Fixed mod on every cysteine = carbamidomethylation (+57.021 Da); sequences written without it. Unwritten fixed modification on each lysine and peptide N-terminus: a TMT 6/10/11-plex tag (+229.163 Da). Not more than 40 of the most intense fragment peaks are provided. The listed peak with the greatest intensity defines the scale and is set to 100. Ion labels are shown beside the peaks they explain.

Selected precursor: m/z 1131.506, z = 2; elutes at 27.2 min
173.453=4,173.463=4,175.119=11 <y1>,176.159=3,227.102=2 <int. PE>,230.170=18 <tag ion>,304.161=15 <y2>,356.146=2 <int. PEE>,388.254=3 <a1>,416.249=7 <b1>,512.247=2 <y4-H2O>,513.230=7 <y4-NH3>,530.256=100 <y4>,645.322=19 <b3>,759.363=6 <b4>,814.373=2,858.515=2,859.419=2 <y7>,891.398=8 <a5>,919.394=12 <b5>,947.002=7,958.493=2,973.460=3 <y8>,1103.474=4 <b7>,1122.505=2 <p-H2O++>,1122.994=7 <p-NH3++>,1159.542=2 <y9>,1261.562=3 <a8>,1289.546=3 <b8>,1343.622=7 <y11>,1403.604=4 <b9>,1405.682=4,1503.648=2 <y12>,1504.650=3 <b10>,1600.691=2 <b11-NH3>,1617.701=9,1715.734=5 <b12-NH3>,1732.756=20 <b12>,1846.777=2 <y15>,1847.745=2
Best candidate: WNDNCPSWNTIDPEER
Confidence in the match: confident
Mods: only the fixed ones | Chemical formula: C94[13C]4H141N26[15N]O33S | Explained intensity: 88% | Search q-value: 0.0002 | From protein: Calpain-2 catalytic subunit (CAPN2, P17655) | Organism: Homo sapiens

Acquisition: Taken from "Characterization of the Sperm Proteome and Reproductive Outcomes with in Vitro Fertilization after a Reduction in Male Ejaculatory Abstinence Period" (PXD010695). In terms of species, the sample is from Homo sapiens. Conditions of this sample: material: sperm from semen; clinical group: normal. Peptides were generated by digestion with trypsin. The peptide ions were fragmented by HCD; the mass spectrometer was Orbitrap Fusion.